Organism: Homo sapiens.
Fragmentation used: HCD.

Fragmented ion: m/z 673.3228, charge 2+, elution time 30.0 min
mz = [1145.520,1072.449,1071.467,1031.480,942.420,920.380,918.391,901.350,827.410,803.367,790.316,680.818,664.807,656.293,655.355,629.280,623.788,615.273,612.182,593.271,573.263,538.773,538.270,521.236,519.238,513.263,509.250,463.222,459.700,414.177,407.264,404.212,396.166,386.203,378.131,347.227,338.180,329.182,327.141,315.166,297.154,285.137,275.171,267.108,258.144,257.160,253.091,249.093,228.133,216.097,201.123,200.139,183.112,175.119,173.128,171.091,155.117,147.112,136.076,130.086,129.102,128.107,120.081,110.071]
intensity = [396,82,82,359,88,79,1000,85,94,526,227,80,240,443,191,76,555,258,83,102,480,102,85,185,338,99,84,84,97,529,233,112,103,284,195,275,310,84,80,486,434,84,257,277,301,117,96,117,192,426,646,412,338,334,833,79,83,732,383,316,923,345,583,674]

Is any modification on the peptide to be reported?
Modifications to report: none.

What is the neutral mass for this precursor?
1344.631 Da, calculated as (m/z − 1.00728) × 2.

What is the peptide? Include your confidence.
VTNLDFHDEQK - very strong, 99%

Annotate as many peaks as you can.
110.071  immonium H
120.081  immonium F
129.102  y_1-H2O
130.086  y_1-NH3
147.112  y_1
173.128  a_2
183.112  b_2-H2O
200.139  internal NL-CO
201.123  b_2
216.097  internal TN
228.133  internal NL
253.091  internal HD
257.160  y_2-H2O
258.144  y_2-NH3
275.171  y_2
297.154  b_3-H2O
315.166  b_3
329.182  internal TNL
386.203  y_3-H2O
404.212  y_3
459.700  y_7²⁺
519.238  y_4
573.263  y_9²⁺
615.273  y_10-NH3²⁺
623.788  y_10²⁺
656.293  y_5
664.807  parent-NH3²⁺
803.367  y_6
827.410  b_7
918.391  y_7
942.420  b_8
1031.480  y_8
1071.467  b_9
1145.520  y_9